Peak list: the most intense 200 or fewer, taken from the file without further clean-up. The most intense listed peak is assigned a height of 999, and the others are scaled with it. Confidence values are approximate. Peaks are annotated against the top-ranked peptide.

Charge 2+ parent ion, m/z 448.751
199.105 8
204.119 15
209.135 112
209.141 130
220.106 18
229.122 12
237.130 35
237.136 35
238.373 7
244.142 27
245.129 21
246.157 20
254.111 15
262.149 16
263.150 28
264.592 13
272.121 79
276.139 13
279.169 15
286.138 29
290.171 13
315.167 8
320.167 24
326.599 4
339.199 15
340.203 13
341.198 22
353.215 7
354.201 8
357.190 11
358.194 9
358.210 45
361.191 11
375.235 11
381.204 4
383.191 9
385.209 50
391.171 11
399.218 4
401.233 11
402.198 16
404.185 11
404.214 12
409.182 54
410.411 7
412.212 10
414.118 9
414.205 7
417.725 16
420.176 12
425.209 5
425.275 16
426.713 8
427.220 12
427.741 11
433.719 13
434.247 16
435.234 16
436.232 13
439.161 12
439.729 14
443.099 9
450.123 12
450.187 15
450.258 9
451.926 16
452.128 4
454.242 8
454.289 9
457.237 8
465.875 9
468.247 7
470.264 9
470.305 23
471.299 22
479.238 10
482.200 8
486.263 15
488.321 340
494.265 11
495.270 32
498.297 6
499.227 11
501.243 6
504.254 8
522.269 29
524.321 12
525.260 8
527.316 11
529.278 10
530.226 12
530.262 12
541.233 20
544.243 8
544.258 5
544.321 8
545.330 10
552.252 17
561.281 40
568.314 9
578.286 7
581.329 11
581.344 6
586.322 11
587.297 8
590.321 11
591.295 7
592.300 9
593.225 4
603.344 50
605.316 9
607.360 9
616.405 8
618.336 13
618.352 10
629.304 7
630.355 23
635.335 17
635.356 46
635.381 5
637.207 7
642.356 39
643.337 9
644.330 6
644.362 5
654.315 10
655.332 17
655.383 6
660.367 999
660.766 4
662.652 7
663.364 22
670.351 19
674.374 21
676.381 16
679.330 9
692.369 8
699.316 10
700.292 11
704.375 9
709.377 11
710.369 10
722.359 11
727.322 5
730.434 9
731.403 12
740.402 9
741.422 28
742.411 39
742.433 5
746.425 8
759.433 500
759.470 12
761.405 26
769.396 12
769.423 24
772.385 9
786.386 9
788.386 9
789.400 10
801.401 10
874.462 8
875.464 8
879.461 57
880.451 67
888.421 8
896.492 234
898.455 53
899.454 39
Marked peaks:
262.149: y2 +SR
375.235: y3 +L
488.321: y4 +I
603.344: y5 +D
660.367: y6 +G
759.433: y7 +V
237.136: b2 +HV
409.182: b4 +GD
522.269: b5 +I
635.356: b6 +L
244.142: y2-H2O
245.129: y2-NH3
358.210: y3-NH3
470.305: y4-H2O
471.299: y4-NH3
586.322: y5-NH3
642.356: y6-H2O
643.337: y6-NH3
741.422: y7-H2O
742.411: y7-NH3
391.171: b4-H2O
504.254: b5-H2O
704.375: b7-H2O
209.141: a2
607.360: a6
896.492: precursor
286.138: int(GDI)
385.209: int(VGDI)
Putative peptide: HVGDILSR, 0.99
Modifications: none
Chemical formula: C38H65N13O12
Theoretical neutral mass: 895.4876 Da
Explained intensity: 59%
Bond coverage: 6 of 7
From protein: Type I secretion protein CdzA, transmembrane ATPase/peptidase (cdzA, A0A0H3C646)
Stretches of unproven order: S7-R8

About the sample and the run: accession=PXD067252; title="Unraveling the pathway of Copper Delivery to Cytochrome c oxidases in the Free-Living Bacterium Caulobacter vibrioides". The sample originates from Caulobacter vibrioides NA1000. Sample conditions: strain: NA1000; material: whole cells. Peptides were generated by digestion with trypsin. Which instrument? timsTOF Pro.